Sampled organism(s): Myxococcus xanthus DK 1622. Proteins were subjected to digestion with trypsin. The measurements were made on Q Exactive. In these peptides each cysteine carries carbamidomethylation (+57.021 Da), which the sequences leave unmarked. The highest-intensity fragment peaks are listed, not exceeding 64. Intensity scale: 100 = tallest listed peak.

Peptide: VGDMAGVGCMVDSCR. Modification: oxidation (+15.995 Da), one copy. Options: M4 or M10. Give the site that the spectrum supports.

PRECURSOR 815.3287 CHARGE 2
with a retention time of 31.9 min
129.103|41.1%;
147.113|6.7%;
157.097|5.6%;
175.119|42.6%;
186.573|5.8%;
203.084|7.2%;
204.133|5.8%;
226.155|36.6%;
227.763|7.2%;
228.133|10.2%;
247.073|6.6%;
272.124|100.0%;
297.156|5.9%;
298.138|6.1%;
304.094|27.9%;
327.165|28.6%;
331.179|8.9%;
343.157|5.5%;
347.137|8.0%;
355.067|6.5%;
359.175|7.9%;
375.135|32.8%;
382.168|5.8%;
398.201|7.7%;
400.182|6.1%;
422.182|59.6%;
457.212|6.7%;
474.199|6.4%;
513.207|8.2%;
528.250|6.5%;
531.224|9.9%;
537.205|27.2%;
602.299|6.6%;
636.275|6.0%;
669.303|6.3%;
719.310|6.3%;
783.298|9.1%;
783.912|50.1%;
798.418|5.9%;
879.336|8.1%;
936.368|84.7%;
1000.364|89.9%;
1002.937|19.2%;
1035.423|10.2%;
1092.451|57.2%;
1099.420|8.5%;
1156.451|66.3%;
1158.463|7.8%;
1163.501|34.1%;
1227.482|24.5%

The peptide is VGDMAGVGCM[Oxidation]VDSCR; the site is M10. ion(s): y8 at 1000.364, y10 at 1156.451 and y11 at 1227.482 | fits: M10 | does not fit: M4.

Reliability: confident, 99%
Annotation: 175.119 [y1], 422.182 [y3], 537.205 [y4], 636.275 [y5], 783.298 [y6], 1000.364 [y8], 1099.420 [y9], 1156.451 [y10], 1227.482 [y11], 157.097 [b2], 272.124 [b3], 474.199 [b5], 531.224 [b6], 719.310 [y6-CH4SO], 879.336 [y7-CH4SO], 936.368 [y8-CH4SO], 1092.451 [y10-CH4SO], 513.207 [b6-H2O], 669.303 [b8-H2O], 129.103 [a2], 203.084 [int MA], 228.133 [int AGV], 247.073 [int DM], 304.094 [int GDM], 359.175 [int MAGV], 375.135 [int GDMA]